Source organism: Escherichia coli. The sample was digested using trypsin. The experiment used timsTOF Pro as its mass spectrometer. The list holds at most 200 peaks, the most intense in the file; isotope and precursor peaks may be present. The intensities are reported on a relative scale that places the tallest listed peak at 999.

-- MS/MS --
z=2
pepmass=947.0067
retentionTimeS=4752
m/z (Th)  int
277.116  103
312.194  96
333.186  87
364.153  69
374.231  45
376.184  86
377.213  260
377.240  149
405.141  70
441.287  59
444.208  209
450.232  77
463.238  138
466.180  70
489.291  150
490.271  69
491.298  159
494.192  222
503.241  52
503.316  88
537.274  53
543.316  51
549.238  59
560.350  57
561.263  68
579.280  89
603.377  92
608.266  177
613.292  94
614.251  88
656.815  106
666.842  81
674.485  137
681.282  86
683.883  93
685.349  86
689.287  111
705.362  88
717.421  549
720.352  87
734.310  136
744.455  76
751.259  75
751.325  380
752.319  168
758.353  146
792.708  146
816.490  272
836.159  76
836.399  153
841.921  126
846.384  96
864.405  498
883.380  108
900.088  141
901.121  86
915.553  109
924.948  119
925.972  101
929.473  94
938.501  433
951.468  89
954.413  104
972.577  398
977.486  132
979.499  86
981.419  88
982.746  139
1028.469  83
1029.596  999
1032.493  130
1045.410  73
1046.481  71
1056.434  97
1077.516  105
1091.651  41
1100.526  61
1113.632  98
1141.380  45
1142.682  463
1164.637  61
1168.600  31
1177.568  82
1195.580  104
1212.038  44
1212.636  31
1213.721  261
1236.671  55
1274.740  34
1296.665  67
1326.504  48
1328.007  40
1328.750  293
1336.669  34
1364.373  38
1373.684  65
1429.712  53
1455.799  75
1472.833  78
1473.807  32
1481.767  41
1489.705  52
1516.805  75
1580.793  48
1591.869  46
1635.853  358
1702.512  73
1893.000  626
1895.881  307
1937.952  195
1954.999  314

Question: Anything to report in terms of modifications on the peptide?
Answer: No.

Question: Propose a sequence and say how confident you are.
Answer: SAVYGSDAIGGVVNIITTR
Confidence: firm

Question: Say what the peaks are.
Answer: y3 377.213, y5 603.377, y6 717.421, b8 751.325, y7 816.490, b9-H2O 846.384, b9 864.405, y8 915.553, p-NH3 2+ 938.501, y9 972.577, y10 1029.596, b12 1077.516, y11 1142.682, y12 1213.721, y13 1328.750, b16 1516.805, y16 1635.853, p 1893.000

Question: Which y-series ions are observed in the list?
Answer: y3, y5, y6, y7, y8, y9, y10, y11, y12, y13 and y16.

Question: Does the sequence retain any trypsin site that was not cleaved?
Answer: It has none.

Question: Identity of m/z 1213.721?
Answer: The peak at m/z 1213.721 is the ion y12, which here means the last 12 residues (AIGGVVNIITTR), charge 1+.